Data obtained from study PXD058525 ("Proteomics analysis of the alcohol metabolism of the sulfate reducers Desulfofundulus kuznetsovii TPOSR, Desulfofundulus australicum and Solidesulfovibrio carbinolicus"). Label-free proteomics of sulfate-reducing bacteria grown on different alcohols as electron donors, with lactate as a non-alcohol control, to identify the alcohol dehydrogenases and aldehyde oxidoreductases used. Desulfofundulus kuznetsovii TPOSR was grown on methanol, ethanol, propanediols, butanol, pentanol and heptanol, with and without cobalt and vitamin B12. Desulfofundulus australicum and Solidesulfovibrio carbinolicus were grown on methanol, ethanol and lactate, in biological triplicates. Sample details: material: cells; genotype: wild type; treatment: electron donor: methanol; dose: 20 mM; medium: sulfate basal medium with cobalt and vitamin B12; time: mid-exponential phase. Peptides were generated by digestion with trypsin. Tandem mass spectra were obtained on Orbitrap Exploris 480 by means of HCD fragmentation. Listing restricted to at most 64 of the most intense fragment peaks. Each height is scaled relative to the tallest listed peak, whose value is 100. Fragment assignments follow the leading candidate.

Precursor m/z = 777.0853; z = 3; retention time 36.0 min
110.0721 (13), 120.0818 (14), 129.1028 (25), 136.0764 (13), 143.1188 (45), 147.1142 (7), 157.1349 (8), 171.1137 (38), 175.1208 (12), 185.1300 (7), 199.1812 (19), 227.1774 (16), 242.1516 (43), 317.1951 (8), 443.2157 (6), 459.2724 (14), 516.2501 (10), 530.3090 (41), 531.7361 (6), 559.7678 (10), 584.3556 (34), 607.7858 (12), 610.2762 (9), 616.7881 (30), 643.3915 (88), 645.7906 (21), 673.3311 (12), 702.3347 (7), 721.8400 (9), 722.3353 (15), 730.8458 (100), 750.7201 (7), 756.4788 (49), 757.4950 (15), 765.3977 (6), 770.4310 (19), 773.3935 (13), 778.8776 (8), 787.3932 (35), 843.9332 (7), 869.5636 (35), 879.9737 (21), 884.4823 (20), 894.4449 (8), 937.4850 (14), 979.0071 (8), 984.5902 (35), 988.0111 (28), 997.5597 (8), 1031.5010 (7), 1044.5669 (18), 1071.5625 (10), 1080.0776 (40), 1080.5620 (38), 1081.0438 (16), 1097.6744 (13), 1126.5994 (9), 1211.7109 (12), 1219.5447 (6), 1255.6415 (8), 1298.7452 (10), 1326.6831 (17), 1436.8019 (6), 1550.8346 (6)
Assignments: b14²⁺ 730.8458, y6 643.3915, y7 756.4788, a2 143.1188, b3 242.1516, y5 530.3090, y20²⁺ 1080.0776, b2 171.1137, b15²⁺ 787.3932, y9 984.5902, y8 869.5636, b12²⁺ 616.7881, y18²⁺ 988.0111, y16²⁺ 879.9737, y19²⁺ 1044.5669, b14-NH3²⁺ 722.3353, y4 459.2724, y17²⁺ 937.4850, y10 1097.6744, imm(H) 110.0721, y1 175.1208, b12-H2O²⁺ 607.7858, y11 1211.7109, b13²⁺ 673.3311, b10²⁺ 516.2501, b11²⁺ 559.7678, y12 1298.7452, y20-NH3²⁺ 1071.5625, b14-H2O²⁺ 721.8400, internal-AL-CO 157.1349, b15-NH3²⁺ 778.8776, y18-H2O²⁺ 979.0071, b9 894.4449, b16²⁺ 843.9332, internal-AL 185.1300, b10 1031.5010, y14 1550.8346
Best candidate: AVALTDHADHSNLDLILANIGR [0.99]
Mods: none; Molecular formula: C100H165N31O33; Mass error: +6.6 ppm; Explained intensity: 70%; From protein: PHP domain-containing protein (C3Y92_07795, A0A4P6HKI3); Residues: 31-52; Neutral mass: 2328.234 Da; Order taken from the database: A1-V2, H7-A8, N19-G21
Probable second peptide in the scan: LIAEELNWPAVAAR [z=2] - b2 227.1774, y3 317.1951, y6 584.3556, y7 770.4310, y8 884.4823, y9 997.5597, y12 1326.6831